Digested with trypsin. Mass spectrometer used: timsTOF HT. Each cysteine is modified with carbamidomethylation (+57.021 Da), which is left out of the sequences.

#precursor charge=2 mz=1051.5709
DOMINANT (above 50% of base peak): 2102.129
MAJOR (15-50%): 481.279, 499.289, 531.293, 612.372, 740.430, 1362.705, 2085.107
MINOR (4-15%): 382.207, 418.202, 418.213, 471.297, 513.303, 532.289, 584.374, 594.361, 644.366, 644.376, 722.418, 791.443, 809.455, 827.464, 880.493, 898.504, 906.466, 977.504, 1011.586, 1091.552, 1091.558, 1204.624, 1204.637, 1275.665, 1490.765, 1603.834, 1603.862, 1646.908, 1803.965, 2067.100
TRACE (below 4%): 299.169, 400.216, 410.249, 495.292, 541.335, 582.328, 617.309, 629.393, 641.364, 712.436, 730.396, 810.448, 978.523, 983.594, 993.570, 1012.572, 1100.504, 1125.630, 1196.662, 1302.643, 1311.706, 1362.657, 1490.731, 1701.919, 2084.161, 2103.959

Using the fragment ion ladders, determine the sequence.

Neutral precursor mass: 2101.127 Da, from m/z 1051.5709 at charge 2+.

y ions: C-terminus first, starting mass water plus a proton (19.018):
y? 418.202: +399.184 = a gap (residues unknown)
y? 531.293: +113.091 = L/I
y? 644.376: +113.083 = L/I
y? 791.443: +147.067 = F
y? 906.466: +115.023 = D
y? 977.504: +71.038 = A
y? 1091.552: +114.048 = N
y? 1204.637: +113.085 = L/I
y? 1275.665: +71.028 = A
y? 1362.705: +87.040 = S
y? 1490.765: +128.060 = Q
y? 1603.834: +113.069 = L/I
y? 1803.965: +200.131 = possibly L/I + S, or T + V (order not shown)
From the last y ion to the whole peptide (MH+): 298.17 = a gap (residues unknown)

Stepping through the b ions from the N-terminus, beginning from a proton (1.007):
b? 299.169: +298.162 = a gap (residues unknown)
b? 400.216: +101.047 = T
b? 499.289: +99.073 = V
b? 612.372: +113.083 = L/I
b? 740.430: +128.058 = Q
b? 827.464: +87.034 = S
b? 898.504: +71.040 = A
b? 1011.586: +113.082 = L/I
b? 1125.630: +114.044 = N
b? 1196.662: +71.032 = A
b? 1311.706: +115.044 = D

These steps get as far as [298.162 Da]TVLQSALNADFLL[399.184 Da], leaving the gaps open. Mass does not tell L from I, so L stands for either.

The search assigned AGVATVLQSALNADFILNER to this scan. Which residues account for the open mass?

298.162: AGVA, 298.164 by calculation
399.184: NER, 399.187 by calculation
Total: 2101.117 Da calculated, 2101.127 Da from the precursor.

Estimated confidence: confident
Fragment ions: 418.202 y3+ +NER; 531.293 y4+ +L; 644.376 y5+ +I; 791.443 y6+ +F; 906.466 y7+ +D; 977.504 y8+ +A; 1091.552 y9+ +N; 1204.637 y10+ +L; 1275.665 y11+ +A; 1362.705 y12+ +S; 1490.765 y13+ +Q; 1603.834 y14+ +L; 1803.965 y16+ +TV; 299.169 b4+; 400.216 b5+ +T; 499.289 b6+ +V; 612.372 b7+ +L; 740.430 b8+ +Q; 827.464 b9+ +S; 898.504 b10+ +A; 1011.586 b11+ +L; 1125.630 b12+ +N; 1196.662 b13+ +A; 1311.706 b14+ +D; 978.523 y18-H2O++; 382.207 b5-H2O+; 481.279 b6-H2O+; 594.361 b7-H2O+; 722.418 b8-H2O+; 809.455 b9-H2O+; 810.448 b9-NH3+; 880.493 b10-H2O+; 993.570 b11-H2O+; 471.297 a6+; 584.374 a7+; 712.436 a8+; 983.594 a11+; 2102.129 prec+